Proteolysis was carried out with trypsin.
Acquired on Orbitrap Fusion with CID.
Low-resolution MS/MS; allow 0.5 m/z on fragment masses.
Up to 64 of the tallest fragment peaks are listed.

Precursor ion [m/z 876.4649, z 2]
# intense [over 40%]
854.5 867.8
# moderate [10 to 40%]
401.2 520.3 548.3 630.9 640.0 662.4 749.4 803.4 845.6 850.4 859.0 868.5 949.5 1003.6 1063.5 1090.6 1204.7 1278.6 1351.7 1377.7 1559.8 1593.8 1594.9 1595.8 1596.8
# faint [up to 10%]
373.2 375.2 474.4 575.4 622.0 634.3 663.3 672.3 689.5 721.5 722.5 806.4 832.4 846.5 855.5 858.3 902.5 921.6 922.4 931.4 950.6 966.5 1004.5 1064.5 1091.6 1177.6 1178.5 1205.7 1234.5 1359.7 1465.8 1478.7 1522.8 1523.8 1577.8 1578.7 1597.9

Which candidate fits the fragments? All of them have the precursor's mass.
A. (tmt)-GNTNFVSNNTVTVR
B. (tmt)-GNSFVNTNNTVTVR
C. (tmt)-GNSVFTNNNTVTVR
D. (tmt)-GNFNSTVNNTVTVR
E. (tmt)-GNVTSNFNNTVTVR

The answer is D. Matched b and y ions by option: 15 for A, 15 for B, 15 for C, 23 for D and 17 for E.

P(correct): 99%
Marked peaks: 373.2 -> a2; 375.2 -> y3; 401.2 -> b2; 474.4 -> y4; 520.3 -> a3; 548.3 -> b3; 575.4 -> y5; 634.3 -> a4; 662.4 -> b4; 663.3 -> b4 iso1; 672.3 -> y6-NH3; 689.5 -> y6; 721.5 -> a5; 749.4 -> b5; 803.4 -> y7; 832.4 -> b6-H2O; 850.4 -> b6; 867.8 -> p-H2O^2+; 902.5 -> y8; 931.4 -> b7-H2O; 949.5 -> b7; 950.6 -> b7 iso1; 1003.6 -> y9; 1004.5 -> y9 iso1; 1063.5 -> b8; 1064.5 -> b8 iso1; 1090.6 -> y10; 1091.6 -> y10 iso1; 1177.6 -> b9; 1178.5 -> b9 iso1; 1204.7 -> y11; 1205.7 -> y11 iso1; 1278.6 -> b10; 1351.7 -> y12; 1359.7 -> b11-H2O; 1377.7 -> b11; 1465.8 -> y13; 1478.7 -> b12; 1559.8 -> b13-H2O; 1577.8 -> b13; 1578.7 -> b13 iso1